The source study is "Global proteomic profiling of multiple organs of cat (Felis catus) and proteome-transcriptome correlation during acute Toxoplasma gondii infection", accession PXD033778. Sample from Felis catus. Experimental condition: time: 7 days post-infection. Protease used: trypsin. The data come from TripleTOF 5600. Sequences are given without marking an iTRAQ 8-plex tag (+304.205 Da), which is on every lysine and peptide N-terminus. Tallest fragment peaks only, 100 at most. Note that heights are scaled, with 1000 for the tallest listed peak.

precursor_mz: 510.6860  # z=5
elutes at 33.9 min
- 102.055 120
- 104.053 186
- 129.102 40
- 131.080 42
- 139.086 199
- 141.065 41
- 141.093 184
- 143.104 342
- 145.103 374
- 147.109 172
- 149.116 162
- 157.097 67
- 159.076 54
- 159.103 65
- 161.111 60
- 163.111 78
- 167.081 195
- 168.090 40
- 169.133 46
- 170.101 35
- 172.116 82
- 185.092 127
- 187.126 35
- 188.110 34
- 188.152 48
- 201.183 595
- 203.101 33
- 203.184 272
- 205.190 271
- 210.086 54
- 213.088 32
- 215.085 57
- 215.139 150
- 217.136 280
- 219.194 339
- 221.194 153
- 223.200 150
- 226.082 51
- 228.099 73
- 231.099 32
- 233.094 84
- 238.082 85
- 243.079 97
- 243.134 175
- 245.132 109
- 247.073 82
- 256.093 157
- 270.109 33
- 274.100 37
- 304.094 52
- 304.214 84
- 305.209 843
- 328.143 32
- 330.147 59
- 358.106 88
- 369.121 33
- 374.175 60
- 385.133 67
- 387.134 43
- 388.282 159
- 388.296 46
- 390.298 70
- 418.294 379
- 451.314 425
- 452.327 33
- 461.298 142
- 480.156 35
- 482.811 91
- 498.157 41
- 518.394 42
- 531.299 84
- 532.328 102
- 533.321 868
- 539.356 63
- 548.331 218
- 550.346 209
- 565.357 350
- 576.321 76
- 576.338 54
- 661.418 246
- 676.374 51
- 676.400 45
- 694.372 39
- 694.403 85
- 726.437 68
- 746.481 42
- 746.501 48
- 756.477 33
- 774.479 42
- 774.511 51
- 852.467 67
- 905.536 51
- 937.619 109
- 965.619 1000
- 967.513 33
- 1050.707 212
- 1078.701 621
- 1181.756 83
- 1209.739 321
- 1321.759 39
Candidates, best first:
1) IDKLMIEMDGTENK | 0.99
Elemental formula: C89[13C]21H189N26[15N]3O34S2 | Explained intensity: 45% | Precursor neutral mass: 2548.394 Da | Order taken from the database: I6-E7, M8-D9, G10-T11
Fragment ions:
451.314: y1
565.357: y2
694.403: y3
852.467: y5
418.294: b1
533.321: b2
965.619: b3
1078.701: b4
1209.739: b5
726.437: b7²⁺
548.331: y2-NH3
390.298: a1
937.619: a3
1050.707: a4
256.093: int(DGT-H2O)
274.100: int(DGT)
304.094: int(MDG)
374.175: int(MIE)
661.418: int(DKL)
102.055: imm. E
104.053: imm. M
305.209: whole tag